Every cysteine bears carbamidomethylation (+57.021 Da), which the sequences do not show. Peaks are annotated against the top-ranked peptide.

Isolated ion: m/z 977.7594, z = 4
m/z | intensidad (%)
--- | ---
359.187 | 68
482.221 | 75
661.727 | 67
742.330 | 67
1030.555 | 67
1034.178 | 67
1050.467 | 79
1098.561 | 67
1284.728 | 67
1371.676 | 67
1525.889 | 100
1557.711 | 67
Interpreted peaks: {"1525.889": "y15+", "1284.728": "y25++", "742.330": "b8+", "1050.467": "b22++"}
Matches:
1. RMDGGPGAPGSGDNAPTTEALFVALGAGVTALSHPLLYVK - 60%
2. other - 40%
Observed mass: 3907.008 Da

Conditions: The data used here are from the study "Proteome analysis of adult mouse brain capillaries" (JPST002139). Sample source (organism): Mus musculus. The study sets up a method to isolate brain capillaries from a single mouse brain for proteomic analysis of the blood-brain barrier. This deposit holds the adult mouse data: brain capillary fractions and whole brain lysates, later compared with neonatal capillary fractions. Experimental condition: time: adult. Enzyme used for proteolysis: trypsin. The instrument in this experiment was TripleTOF 5600.